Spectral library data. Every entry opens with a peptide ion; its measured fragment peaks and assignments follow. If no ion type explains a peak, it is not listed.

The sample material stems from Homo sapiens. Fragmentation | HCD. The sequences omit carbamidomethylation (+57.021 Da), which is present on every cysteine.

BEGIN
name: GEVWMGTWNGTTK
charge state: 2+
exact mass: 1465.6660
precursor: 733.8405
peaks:
  [129.102:51] = y1-H2O
  [147.113:28] = y1
  [159.078:53] = a2
  [159.092:295] = W immonium
  [187.072:238] = b2
  [248.160:34] = y2
  [286.142:154] = b3
  [286.154:132] = internal VW
  [290.134:56] = internal WM-CO
  [318.128:102] = internal WM
  [349.208:31] = y3
  [406.231:108] = y4
  [472.220:224] = b4
  [520.274:111] = y5
  [575.265:44] = a5
  [603.263:97] = b5
  [706.356:121] = y6
  [807.406:118] = y7
  [846.410:106] = y8-H2O
  [847.401:51] = y8-NH3
  [864.421:999] = y8
  [977.444:89] = y9-H2O
  [995.460:505] = y9
  [1181.542:194] = y10
END
Confidence: 99%

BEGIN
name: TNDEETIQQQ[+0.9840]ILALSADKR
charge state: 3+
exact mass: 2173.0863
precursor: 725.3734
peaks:
  [175.120:261] = y1
  [187.145:82] = internal TI-CO
  [198.088:52] = b2-H2O
  [199.073:96] = b2-NH3
  [215.141:55] = internal TI
  [216.099:266] = b2
  [217.083:50] = internal DE-CO
  [230.079:52] = internal ND
  [242.151:62] = internal IQ
  [245.078:105] = internal DE
  [257.127:71] = internal QQ
  [258.110:70] = internal QQ[+0.9840]
  [303.216:999] = y2
  [313.117:58] = b3-H2O
  [314.100:118] = b3-NH3
  [331.127:145] = b3
  [374.122:70] = internal DEE
  [386.169:60] = internal QQQ[+0.9840]
  [418.243:68] = y3
  [475.171:61] = internal DEET
  [489.280:74] = y4
  [499.253:54] = internal IQQQ[+0.9840]
  [576.313:366] = y5
  [677.386:119] = y12-H2O 2+
  [677.876:188] = y12-NH3 2+
  [689.398:354] = y6
  [742.931:84] = y13 2+
  [760.437:552] = y7
  [793.454:74] = y14 2+
  [857.978:55] = y15 2+
  [858.481:82] = y15 2+ isotope
  [873.518:521] = y8
  [980.010:69] = y17 2+
  [986.607:239] = y9
  [1115.644:203] = y10
  [1243.709:145] = y11
  [1354.745:52] = y12-NH3
  [1371.760:73] = y12
END
Confidence: 95%

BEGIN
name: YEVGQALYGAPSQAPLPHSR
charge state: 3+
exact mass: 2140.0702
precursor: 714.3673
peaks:
  [136.076:405] = Y immonium
  [175.119:42] = y1
  [183.150:43] = internal PL-CO
  [186.088:23] = internal GQ
  [211.144:42] = internal PL
  [248.636:88] = y4 2+
  [257.123:25] = internal GQA
  [262.152:70] = y2
  [265.120:490] = a2
  [285.157:90] = internal VGQ
  [292.129:41] = internal YGA
  [293.115:999] = b2
  [295.144:90] = internal PSQ-H2O
  [313.152:131] = internal PSQ
  [353.705:179] = y6 2+
  [356.195:45] = internal VGQA
  [384.189:84] = internal APSQ
  [389.222:67] = y7 2+
  [392.183:139] = b3
  [449.203:50] = b4
  [496.265:364] = y4
  [536.781:50] = y10-NH3 2+
  [545.297:422] = y10 2+
  [577.261:70] = b5
  [580.813:67] = y11 2+
  [594.327:22] = internal PSQAPL
  [609.328:182] = y12 2+
  [616.997:38] = y18 3+
  [617.329:64] = y18 3+ isotope
  [648.304:115] = b6
  [690.859:262] = y13 2+
  [706.403:739] = y6
  [747.400:178] = y14 2+
  [760.409:23] = y7-NH3
  [761.386:149] = b7
  [777.441:210] = y7
  [782.922:182] = y15 2+
  [846.942:50] = y16 2+
  [847.450:64] = y16 2+ isotope
  [875.461:264] = y17 2+
  [875.961:309] = y17 2+ isotope
  [905.500:35] = y8
  [924.448:75] = b8
  [924.996:283] = y18 2+
  [925.493:457] = y18 2+ isotope
  [992.538:46] = y9
  [1052.509:162] = b10
  [1089.584:283] = y10
  [1217.632:89] = y12
  [1380.706:39] = y13
END
Confidence: 99%

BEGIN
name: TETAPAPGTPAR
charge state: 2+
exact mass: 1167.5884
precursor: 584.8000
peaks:
  [141.102:27] = internal AP-CO
  [169.097:24] = internal AP
  [175.118:47] = y1
  [203.102:120] = a2
  [231.097:282] = b2
  [299.669:153] = y6 2+
  [314.134:256] = b3-H2O
  [332.144:103] = b3
  [343.204:29] = y3
  [383.716:41] = y8 2+
  [385.170:176] = b4-H2O
  [598.331:313] = y6
  [669.365:47] = y7
  [766.421:999] = y8
  [837.463:61] = y9
  [938.501:109] = y10
END
Confidence: 99%

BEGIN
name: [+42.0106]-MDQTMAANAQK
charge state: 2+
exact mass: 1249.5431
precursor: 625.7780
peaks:
  [129.102:161] = y1-H2O
  [130.087:145] = y1-NH3
  [146.063:317] = a1
  [147.113:311] = y1
  [174.058:476] = b1
  [230.115:81] = internal QT
  [244.092:958] = internal DQ
  [257.125:85] = internal AAN
  [258.145:334] = y2-NH3
  [275.172:82] = y2
  [289.086:115] = b2
  [327.129:373] = internal DQT-H2O
  [345.139:151] = internal DQT
  [346.209:170] = y3
  [443.222:106] = y4-NH3
  [460.251:340] = y4
  [500.181:506] = b4-H2O
  [530.742:78] = y10-NH3 2+
  [531.289:658] = y5
  [602.327:999] = y6
  [733.365:795] = y7
  [834.411:303] = y8
END
Confidence: 99%